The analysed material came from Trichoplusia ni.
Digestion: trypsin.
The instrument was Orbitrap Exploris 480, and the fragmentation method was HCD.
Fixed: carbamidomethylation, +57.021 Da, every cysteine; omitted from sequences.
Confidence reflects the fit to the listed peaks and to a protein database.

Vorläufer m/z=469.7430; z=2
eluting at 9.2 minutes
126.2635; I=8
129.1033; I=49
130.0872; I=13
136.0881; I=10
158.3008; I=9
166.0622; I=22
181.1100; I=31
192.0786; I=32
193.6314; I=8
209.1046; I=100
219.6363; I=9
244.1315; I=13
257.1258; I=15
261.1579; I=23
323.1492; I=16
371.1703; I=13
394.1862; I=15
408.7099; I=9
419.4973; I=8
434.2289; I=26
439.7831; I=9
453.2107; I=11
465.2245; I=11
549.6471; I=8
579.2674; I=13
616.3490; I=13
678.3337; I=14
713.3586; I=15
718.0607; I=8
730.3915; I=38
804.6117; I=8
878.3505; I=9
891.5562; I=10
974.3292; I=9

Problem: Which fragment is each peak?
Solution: {"b2": 209.1046, "y1-H2O": 129.1033, "y7": 730.3915, "a2": 181.1100, "y8(2+)": 434.2289, "y2": 261.1579, "b3": 323.1492, "y7-NH3": 713.3586, "internal NAA": 257.1258, "b4": 394.1862, "b7": 678.3337, "b6": 579.2674, "y1-NH3": 130.0872, "internal NAAN": 371.1703, "y2-NH3": 244.1315, "y6": 616.3490, "b5": 465.2245}

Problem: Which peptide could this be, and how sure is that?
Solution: AHNAANVNK 99%

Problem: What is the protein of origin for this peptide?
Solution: Uncharacterized protein LOC113493678 isoform X1 (LOC113493678, A0A7E5VGM4), residues 262 to 270.

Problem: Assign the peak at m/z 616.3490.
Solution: That peak, m/z 616.3490, is y6: the last 6 residues (AANVNK), charge 1+.

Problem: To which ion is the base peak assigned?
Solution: m/z 209.1046, ion b2, the first 2 residues (AH), charge 1+.